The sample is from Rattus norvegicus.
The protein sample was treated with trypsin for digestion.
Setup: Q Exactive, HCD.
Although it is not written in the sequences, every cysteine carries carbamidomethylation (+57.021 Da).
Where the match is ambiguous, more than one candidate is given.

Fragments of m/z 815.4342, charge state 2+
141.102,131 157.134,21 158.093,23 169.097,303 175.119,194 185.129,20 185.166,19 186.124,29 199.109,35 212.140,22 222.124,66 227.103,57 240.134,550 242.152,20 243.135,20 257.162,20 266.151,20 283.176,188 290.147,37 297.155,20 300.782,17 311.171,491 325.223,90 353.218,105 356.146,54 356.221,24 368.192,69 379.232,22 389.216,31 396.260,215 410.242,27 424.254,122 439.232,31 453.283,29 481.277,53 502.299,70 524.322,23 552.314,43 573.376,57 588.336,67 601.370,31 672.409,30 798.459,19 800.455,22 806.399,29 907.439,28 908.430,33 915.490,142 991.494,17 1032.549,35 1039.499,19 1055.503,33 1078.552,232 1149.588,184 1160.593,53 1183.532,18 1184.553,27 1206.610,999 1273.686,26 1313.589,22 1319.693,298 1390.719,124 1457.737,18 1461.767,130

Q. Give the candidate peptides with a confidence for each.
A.
- APAAIGAYS[Formyl]QAVLVDR - fairly high

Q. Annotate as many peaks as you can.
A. 1206.61 [y11] | 240.13 [b3] | 311.17 [b4] | 169.10 [b2] | 1319.69 [y12] | 1078.55 [y9] | 396.26 [a5] | 175.12 [y1] | 283.18 [a4] | 1149.59 [y10] | 915.49 [y8] | 141.10 [a2] | 1461.77 [y14] | 424.25 [b5] | 353.22 [PAAI internal] | 502.30 [y4] | 222.12 [b3-H2O] | 481.28 [b6] | 552.31 [b7] | 290.15 [y2] | 389.22 [y3] | 601.37 [y5] | 672.41 [y6] | 453.28 [a6] | 410.24 [PAAIG internal] | 524.32 [a7] | 158.09 [y1-NH3] | 212.14 [a3] | 800.46 [y7] | 157.13 [AI-CO internal] | 242.15 [AIG internal] | 185.13 [AI internal]

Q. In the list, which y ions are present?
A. y1, y2, y3, y4, y5, y6, y7, y8, y9, y10, y11, y12 and y14.

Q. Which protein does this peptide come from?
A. 2-iminobutanoate/2-iminopropanoate deaminase (Rida, P52759), residues 14 to 29; number of other genes with the same peptide: 1.